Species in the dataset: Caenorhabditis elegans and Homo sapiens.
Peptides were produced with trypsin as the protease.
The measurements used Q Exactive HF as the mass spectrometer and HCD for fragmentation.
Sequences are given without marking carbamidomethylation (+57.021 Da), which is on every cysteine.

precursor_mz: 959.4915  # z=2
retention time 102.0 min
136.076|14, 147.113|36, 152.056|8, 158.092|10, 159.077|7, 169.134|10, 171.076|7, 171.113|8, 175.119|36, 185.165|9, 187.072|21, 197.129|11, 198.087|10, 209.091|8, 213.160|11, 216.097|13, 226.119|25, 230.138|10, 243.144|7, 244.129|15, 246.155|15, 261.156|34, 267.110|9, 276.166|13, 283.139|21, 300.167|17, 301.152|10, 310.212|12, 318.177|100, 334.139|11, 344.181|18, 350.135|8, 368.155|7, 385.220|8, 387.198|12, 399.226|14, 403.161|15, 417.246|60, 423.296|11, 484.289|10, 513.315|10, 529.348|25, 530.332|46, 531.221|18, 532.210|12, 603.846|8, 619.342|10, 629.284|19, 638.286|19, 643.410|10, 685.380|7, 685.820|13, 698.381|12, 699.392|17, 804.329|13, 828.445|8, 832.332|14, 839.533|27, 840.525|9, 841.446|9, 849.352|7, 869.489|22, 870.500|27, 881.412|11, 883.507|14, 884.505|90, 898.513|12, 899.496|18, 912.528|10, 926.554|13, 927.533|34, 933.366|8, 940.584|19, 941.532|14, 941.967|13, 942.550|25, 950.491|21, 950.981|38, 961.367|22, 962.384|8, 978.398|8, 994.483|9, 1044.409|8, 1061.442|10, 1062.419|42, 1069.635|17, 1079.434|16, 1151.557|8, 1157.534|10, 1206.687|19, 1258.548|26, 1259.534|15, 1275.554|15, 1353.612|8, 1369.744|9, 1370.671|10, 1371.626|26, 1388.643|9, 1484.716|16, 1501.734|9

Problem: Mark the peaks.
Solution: 318.18 is y3; 417.25 is y4; 530.33 is y5; 1062.42 is b9-NH3; 950.98 is precursor-NH3^2; 147.11 is y1; 261.16 is y2; 839.53 is y8; 1258.55 is b11-NH3; 1371.63 is b12-NH3; 961.37 is b8-NH3; 187.07 is int(GE); 950.49 is precursor-H2O^2; 940.58 is y9; 629.28 is b11-H2O^2; 638.29 is b11^2; 1206.69 is y11; 531.22 is b5-H2O; 1069.64 is y10; 300.17 is y3-H2O; 1079.43 is b9; 1484.72 is b13-NH3; 1275.55 is b11; 403.16 is b4-NH3; 244.13 is y2-NH3; 136.08 is imm Y; 832.33 is b7-NH3; 216.10 is b2; 685.82 is b12-H2O^2; 532.21 is b5-NH3; 310.21 is int(PVI); 197.13 is int(PV); 334.14 is int(FGE); 423.30 is int(PVIL); 213.16 is int(VI); 643.41 is y6; 169.13 is int(PV-CO); 1061.44 is b9-H2O; 301.15 is y3-NH3; 198.09 is b2-H2O; 267.11 is int(HE); 1369.74 is y12; 185.17 is int(VI-CO); 1388.64 is b12; 1501.73 is b13; 978.40 is b8; 350.14 is int(GEY); 603.85 is y11^2; 368.16 is int(HET); 159.08 is int(GE-CO); 849.35 is b7; 685.38 is y12^2; 243.14 is y2-H2O

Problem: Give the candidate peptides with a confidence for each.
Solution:
- QSFGEYHETPVILVGNK (prob. 99%)

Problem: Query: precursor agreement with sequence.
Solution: Theoretical m/z 959.4889; mass error +2.7 ppm.

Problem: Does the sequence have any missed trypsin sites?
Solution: No, none.